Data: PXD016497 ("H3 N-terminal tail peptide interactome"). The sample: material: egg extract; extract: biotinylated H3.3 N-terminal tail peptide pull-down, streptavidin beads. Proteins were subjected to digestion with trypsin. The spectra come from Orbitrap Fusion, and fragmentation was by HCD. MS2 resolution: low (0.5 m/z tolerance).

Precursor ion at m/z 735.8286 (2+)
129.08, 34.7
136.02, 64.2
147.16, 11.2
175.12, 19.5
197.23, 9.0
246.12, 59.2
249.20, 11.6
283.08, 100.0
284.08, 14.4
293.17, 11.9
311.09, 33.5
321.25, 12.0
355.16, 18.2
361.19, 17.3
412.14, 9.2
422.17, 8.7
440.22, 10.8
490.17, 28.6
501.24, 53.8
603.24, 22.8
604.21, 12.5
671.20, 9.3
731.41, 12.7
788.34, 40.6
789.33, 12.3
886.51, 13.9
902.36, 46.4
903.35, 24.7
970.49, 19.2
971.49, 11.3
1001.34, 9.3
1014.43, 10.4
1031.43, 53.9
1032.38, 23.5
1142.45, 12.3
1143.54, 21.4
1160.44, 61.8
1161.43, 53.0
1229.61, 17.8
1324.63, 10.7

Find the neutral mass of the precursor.
Neutral mass = 2 × (m/z − 1.00728) = 1469.643 Da.

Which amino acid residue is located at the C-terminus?
That is arginine (R).

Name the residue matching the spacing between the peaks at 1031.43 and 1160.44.
The distance between the peaks is 129.01, which fits the residue mass of glutamate (E), 129.04.

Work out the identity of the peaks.
175.12: y1 +R, 246.12: y2 +A, 361.19: y3 +D, 490.17: y4 +E, 603.24: y5 +I, 731.41: y6 +Q, 788.34: y7 +G, 902.36: y8 +N, 1031.43: y9 +E, 1160.44: y10 +E, 311.09: b2 +FY, 440.22: b3 +E, 1014.43: y9-NH3, 1142.45: y10-H2O, 1143.54: y10-NH3, 293.17: b2-H2O, 422.17: b3-H2O, 283.08: a2, 412.14: a3, 136.02: Y immonium, 789.33: y7 isotope, 903.35: y8 isotope, 1032.38: y9 isotope, 1161.43: y10 isotope

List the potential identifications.
FYEENGQIEDAR
Confidence in the match: secure
Next best: nothing close

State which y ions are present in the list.
y1, y2, y3, y4, y5, y6, y7, y8, y9 and y10.

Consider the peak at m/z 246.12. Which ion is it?
m/z 246.12 is labelled y2, which refers to the last 2 residues (AR), charge 1+.

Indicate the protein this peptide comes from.
Pre-mRNA-splicing factor SYF1 (xab2.L, A0JPH9), residues 395 to 406.